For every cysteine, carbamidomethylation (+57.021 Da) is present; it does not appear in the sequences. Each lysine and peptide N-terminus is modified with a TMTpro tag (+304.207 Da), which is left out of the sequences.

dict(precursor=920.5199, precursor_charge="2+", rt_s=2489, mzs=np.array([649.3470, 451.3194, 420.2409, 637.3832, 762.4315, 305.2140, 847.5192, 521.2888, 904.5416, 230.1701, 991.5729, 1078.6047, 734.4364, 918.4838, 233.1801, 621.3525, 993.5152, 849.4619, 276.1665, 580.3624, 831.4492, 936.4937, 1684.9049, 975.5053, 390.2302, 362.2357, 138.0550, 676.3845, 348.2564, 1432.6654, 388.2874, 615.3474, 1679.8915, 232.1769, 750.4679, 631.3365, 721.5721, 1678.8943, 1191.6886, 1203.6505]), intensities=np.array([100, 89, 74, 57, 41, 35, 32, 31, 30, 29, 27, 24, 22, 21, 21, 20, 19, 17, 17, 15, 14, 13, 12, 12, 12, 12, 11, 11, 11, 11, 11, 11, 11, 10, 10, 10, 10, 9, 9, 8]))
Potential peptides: {"DTQLSSGPLGEK": "99%"}
Molecular formula: C67[13C]14H136N16[15N]4O27 | Calculated monoisotopic mass: 1839.0235 Da | Precursor error: +1.0 ppm | Bond coverage: 11 of 11 | Species: Rattus norvegicus | Residues the ladder does not order: none
Fragment matches: 649.3470 (b3), 451.3194 (y1), 420.2409 (b1), 637.3832 (y3), 762.4315 (b4), 305.2140 (intact tag), 847.5192 (y5), 521.2888 (b2), 904.5416 (y6), 991.5729 (y7), 1078.6047 (y8), 734.4364 (a4), 918.4838 (b6-H2O), 621.3525 (a3), 993.5152 (b7), 849.4619 (b5), 580.3624 (y2), 831.4492 (b5-H2O), 936.4937 (b6), 975.5053 (b7-H2O), 750.4679 (y4), 631.3365 (b3-H2O), 1191.6886 (y9), 1203.6505 (b9)

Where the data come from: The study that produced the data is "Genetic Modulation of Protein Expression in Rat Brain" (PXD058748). The specimen is from Rattus norvegicus. Sample details: material: whole brain. Enzyme: trypsin. How were the spectra acquired? On Orbitrap Fusion, using HCD.